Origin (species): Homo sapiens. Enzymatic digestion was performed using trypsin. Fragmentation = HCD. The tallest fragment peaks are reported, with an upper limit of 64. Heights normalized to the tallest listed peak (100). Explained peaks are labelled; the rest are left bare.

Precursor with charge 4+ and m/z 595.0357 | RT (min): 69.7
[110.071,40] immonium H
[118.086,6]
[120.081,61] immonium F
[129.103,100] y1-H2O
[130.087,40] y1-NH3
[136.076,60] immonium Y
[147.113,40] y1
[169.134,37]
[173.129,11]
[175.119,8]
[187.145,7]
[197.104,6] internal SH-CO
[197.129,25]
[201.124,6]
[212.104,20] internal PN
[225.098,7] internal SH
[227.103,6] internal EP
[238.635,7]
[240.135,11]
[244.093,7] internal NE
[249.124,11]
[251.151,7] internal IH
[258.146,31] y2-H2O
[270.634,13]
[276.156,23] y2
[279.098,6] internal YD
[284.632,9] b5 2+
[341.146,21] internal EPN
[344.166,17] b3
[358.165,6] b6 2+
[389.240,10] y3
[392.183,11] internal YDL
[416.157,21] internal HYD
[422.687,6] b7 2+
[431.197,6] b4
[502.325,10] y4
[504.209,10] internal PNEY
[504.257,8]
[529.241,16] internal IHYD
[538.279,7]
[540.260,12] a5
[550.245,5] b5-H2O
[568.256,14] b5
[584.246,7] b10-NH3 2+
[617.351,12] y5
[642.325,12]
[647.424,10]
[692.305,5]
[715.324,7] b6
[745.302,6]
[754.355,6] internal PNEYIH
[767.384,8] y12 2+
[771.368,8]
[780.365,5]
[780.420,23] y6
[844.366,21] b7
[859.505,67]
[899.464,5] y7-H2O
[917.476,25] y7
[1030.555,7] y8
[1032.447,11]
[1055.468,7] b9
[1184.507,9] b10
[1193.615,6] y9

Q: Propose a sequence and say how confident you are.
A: (+42.01)-VAMSHFEPNEYIHYDLLEK
Match confidence: 0.99